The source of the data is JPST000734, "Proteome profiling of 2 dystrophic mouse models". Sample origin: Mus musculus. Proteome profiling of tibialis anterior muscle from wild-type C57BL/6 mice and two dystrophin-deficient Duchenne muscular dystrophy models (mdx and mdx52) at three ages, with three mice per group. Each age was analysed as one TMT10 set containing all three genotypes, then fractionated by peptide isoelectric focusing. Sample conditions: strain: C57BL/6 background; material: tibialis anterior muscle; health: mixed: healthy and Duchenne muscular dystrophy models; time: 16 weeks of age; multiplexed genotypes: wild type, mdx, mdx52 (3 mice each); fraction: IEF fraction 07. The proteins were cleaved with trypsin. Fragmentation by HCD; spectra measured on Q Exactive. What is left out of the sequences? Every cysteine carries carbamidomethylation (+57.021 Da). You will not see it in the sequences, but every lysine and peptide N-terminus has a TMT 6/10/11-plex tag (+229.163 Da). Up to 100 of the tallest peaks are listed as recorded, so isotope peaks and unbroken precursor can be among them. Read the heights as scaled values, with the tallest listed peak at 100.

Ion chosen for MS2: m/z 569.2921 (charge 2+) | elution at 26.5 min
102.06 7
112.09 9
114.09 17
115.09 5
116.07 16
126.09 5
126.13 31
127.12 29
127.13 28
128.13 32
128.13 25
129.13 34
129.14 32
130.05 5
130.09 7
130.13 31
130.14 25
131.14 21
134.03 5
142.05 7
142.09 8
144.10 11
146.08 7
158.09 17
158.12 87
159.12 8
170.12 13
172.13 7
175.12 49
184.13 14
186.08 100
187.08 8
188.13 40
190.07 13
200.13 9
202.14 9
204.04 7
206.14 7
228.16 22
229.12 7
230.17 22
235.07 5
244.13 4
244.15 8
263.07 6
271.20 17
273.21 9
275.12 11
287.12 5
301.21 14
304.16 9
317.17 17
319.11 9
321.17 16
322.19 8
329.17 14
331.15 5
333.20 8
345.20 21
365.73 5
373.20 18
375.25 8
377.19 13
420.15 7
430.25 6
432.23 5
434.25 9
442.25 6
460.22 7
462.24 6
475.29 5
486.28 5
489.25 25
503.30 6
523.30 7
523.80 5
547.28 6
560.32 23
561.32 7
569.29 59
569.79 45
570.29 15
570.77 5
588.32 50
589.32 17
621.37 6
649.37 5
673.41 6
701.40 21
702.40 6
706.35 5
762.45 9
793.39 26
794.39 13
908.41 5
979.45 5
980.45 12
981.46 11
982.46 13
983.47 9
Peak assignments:
| m/z | ion |
|---|---|
| 706.35 | y6 |
| 793.39 | y7 +S |
| 345.20 | b1 +D |
| 432.23 | b2 +S |
| 489.25 | b3 +G |
| 588.32 | b4 +V |
| 701.40 | b5 +I |
| 158.09 | y1-H2O |
| 319.11 | y2-NH3 |
| 420.15 | y3-NH3 |
| 560.32 | a4 |
| 673.41 | a5 |
| 569.29 | p(2+) |
| 230.17 | whole tag |
| 126.13 | reporter |
| 127.12 | reporter |
| 127.13 | reporter |
| 128.13 | reporter |
| 128.13 | reporter |
| 129.13 | reporter |
| 129.14 | reporter |
| 130.13 | reporter |
| 130.14 | reporter |
| 131.14 | reporter |
| 561.32 | a4 13C |
| 569.79 | p(2+) 13C |
| 570.29 | p(2+) 13C2 |
| 589.32 | b4 13C |
| 702.40 | b5 13C |
| 794.39 | y7 13C |
Hits:
1. DSGVITCR[+0.9840] (good)
Mods: citrullination on R8
Explained intensity: 44%
Bond coverage: 5 of 7
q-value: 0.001
Measured neutral mass: 1136.570 Da
Order not fixed by the main ion series: T6-R8